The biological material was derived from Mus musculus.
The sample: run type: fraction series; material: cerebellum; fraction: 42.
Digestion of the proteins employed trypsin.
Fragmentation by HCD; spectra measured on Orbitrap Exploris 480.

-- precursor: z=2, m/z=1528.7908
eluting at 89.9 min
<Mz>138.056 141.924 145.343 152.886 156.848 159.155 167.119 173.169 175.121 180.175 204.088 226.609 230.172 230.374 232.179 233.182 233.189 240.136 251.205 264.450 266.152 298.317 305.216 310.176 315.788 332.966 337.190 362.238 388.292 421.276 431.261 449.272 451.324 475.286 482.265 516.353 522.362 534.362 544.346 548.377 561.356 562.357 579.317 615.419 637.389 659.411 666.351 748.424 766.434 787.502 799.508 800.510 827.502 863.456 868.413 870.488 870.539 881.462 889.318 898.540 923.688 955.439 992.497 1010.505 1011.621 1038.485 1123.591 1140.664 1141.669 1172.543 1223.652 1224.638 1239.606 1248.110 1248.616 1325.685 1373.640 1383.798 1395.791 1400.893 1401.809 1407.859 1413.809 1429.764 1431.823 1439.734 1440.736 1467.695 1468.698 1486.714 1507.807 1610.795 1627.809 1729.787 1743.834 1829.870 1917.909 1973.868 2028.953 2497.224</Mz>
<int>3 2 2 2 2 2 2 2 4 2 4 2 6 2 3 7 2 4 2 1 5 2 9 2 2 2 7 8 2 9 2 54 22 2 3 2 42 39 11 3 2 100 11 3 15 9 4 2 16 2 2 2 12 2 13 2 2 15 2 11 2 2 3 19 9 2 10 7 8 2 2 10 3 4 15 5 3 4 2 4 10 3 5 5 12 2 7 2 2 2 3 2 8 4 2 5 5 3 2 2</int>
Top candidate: [TMTpro]-GSLPPAALESSDSTNTTIEDEDAK[TMTpro] (high)
PTMs: a TMTpro tag on the N-terminus and a TMTpro tag on K24; Elemental formula: C116[13C]14H212N28[15N]4O51; Calculated mass: 3055.5330 Da; Precursor mass error: +11.1 ppm; Matched intensity: 72%; Bond coverage: 20 of 23; Protein match: calcium/calmodulin-dependent protein kinase (Camk2b, Q5SVI1); Protein positions: 346-369; Neutral mass: 3055.567 Da
Labelled peaks: [(451.324, "y1+"), (522.362, "y2+"), (637.389, "y3+"), (766.434, "y4+"), (881.462, "y5+"), (1010.505, "y6+"), (1123.591, "y7+"), (1224.638, "y8+"), (1325.685, "y9+"), (1439.734, "y10+"), (1627.809, "y12+"), (1829.870, "y14+"), (1248.110, "y21++"), (362.238, "b1+"), (449.272, "b2+"), (562.357, "b3+"), (659.411, "b4+"), (827.502, "b6+"), (898.540, "b7+"), (1011.621, "b8+"), (1140.664, "b9+"), (1429.764, "b12+"), (748.424, "y4-H2O+"), (863.456, "y5-H2O+"), (992.497, "y6-H2O+"), (1610.795, "y12-NH3+"), (1239.606, "y21-NH3++"), (431.261, "b2-H2O+"), (544.346, "b3-H2O+"), (421.276, "a2+"), (534.362, "a3+"), (799.508, "a6+"), (870.539, "a7+"), (240.136, "int(PAA)"), (266.152, "int(PPA)"), (337.190, "int(PPAA)"), (482.265, "int(PAALE)"), (579.317, "int(PPAALE)"), (305.216, "whole tag"), (1141.669, "b9+ isotope")]